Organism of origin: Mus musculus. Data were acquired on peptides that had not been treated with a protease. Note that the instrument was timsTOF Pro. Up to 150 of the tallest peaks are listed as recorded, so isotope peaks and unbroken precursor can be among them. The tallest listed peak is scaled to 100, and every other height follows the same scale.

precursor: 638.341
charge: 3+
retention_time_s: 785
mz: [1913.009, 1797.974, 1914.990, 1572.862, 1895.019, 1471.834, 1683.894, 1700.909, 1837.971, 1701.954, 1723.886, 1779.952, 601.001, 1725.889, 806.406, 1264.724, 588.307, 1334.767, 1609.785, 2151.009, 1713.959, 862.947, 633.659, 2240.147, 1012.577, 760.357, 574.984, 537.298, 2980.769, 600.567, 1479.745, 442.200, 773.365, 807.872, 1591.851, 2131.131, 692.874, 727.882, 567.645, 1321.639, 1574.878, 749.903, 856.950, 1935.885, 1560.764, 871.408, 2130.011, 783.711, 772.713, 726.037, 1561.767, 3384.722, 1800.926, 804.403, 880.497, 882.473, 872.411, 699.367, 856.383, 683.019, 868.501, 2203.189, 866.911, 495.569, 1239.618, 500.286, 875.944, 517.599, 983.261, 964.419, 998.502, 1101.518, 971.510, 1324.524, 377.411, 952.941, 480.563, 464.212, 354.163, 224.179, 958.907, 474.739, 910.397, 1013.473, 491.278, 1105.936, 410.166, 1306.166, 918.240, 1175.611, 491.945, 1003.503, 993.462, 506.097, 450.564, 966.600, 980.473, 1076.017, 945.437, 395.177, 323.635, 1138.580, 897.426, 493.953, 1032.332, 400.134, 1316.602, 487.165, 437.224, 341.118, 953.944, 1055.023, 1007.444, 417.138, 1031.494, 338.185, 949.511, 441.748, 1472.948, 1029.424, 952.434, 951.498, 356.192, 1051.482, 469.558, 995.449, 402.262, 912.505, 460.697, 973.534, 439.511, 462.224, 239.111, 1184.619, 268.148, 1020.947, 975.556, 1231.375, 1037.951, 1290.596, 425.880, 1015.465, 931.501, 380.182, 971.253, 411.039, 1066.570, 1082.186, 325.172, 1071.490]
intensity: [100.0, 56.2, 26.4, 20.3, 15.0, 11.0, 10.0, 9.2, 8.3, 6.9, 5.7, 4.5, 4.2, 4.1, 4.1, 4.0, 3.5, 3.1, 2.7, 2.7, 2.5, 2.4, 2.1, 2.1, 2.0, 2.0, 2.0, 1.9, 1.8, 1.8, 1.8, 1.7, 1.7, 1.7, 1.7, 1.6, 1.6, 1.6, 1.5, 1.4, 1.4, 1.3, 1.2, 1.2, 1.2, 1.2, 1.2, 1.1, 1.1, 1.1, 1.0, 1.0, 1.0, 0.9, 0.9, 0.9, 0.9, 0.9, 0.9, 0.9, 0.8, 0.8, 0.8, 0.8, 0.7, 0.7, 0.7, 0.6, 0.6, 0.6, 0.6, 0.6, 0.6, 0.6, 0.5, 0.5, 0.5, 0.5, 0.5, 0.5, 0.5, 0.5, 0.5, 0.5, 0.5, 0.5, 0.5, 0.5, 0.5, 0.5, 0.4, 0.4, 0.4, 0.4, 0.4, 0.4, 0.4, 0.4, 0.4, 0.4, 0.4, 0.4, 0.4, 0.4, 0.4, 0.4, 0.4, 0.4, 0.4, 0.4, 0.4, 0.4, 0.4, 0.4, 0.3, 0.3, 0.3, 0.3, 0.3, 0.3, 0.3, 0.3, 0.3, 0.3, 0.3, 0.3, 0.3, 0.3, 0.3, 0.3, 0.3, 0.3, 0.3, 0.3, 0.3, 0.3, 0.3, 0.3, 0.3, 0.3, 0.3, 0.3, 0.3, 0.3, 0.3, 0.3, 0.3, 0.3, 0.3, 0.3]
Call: DPQTHANRIYRMIKLG
Probability correct: 90%
Other contenders: none found
Modifications: none | Chemical formula: C83H137N27O23S | Explained intensity: 57% | Protein's organism: Mus musculus | Residues whose order the peaks leave open: A6-I9, Y10-K14
Matched peaks: 567.645 y14^3; 862.947 b14^2; 880.497 y7; 1334.767 y11; 1471.834 y12; 1572.862 y13; 1683.894 y14-17; 1700.909 y14; 1779.952 y15-18; 1797.974 y15; 1837.971 b15; 1913.009 parent